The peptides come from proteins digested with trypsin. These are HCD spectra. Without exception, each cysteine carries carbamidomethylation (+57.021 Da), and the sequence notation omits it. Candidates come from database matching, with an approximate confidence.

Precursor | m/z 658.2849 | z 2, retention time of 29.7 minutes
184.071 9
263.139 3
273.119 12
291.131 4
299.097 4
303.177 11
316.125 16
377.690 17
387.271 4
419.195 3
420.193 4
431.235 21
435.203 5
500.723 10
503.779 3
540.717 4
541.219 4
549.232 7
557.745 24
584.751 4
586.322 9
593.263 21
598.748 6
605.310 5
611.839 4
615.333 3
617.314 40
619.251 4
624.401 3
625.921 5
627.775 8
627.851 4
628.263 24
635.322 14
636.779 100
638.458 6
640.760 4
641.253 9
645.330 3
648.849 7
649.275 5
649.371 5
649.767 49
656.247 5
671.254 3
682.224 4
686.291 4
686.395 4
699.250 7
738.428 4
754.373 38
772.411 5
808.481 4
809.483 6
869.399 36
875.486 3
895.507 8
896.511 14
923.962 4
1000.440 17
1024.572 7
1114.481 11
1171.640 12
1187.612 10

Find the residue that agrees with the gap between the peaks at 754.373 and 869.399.
The residue matching the gap of 115.026 is aspartate (D), residue mass 115.027.

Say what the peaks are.
y2 +QR at 303.177, y3 +Q at 431.235, y4 +W at 617.314, y5 +H at 754.373, y5^2+ at 377.690, y6 +D at 869.399, y6^2+ at 435.203, y7 +M at 1000.440, y7^2+ at 500.723, y8 +N at 1114.481, y8^2+ at 557.745, y9^2+ +A at 593.263, b3 +(+43.01)-SAN at 316.125, b6 +MDH at 699.250, y8-NH3^2+ at 549.232, y9-NH3^2+ at 584.751, b2-H2O at 184.071, b3-NH3 at 299.097, b6-NH3 at 682.224, a6 at 671.254, precursor-H2O^2+ at 649.275, precursor-NH3^2+ at 649.767

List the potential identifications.
(+43.01)-SANMDHWQQR - 99%

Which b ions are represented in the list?
b3 and b6.